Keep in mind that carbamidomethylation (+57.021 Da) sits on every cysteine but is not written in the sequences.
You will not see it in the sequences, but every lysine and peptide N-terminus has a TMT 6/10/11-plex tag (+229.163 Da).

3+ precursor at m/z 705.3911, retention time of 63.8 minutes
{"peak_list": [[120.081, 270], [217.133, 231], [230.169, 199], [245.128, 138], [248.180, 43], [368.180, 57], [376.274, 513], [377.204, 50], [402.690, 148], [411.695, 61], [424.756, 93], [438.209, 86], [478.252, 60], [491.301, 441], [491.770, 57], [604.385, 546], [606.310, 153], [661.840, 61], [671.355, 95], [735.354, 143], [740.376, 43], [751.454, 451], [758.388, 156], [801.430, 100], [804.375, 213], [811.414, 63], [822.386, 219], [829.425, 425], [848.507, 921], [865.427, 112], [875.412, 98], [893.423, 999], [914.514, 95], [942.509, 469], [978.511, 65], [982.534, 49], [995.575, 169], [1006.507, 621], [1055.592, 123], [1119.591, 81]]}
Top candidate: M(+15.99)TQESALIFPFLN(+0.98)K (almost certain, 99%)
Monoisotopic mass: 2113.1535 Da
Precursor error: -1.0 ppm
Share of listed intensity explained: 90%
Backbone bonds with an ion: 13 of 13
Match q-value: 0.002
Observed mass: 2113.151 Da
Fragment matches: 376.274 is y1; 491.301 is y2; 604.385 is y3; 751.454 is y4; 848.507 is y5; 424.756 is y5^2; 995.575 is y6; 377.204 is b1; 478.252 is b2; 606.310 is b3; 735.354 is b4; 822.386 is b5; 893.423 is b6; 1006.507 is b7; 1119.591 is b8; 671.355 is b4-CH4SO; 758.388 is b5-CH4SO; 804.375 is b5-H2O; 829.425 is b6-CH4SO; 875.412 is b6-H2O; 942.509 is b7-CH4SO; 1055.592 is b8-CH4SO; 865.427 is a6; 978.511 is a7; 217.133 is internal FP-CO; 245.128 is internal FP; 120.081 is F immonium; 230.169 is whole tag

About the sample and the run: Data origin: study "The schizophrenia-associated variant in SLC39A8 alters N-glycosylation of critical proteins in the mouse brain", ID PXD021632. The material is from Mus musculus. The study asks whether the schizophrenia-associated A391T variant of the manganese transporter SLC39A8 changes protein N-glycosylation in the brain, using homozygous knock-in mice compared with wild type. Cortex N-glycopeptides from several mice were enriched, TMT-labelled, pooled and fractionated by high-pH reversed phase. These runs are fractions of one multiplexed pool. The sample: material: cerebral cortex; time: adult; extract: N-glycopeptides (HILIC and multi-lectin enrichment, PNGase F deglycosylated); fraction: 14. The peptides come from proteins digested with trypsin. Recorded with HCD fragmentation (instrument: Orbitrap Fusion Lumos).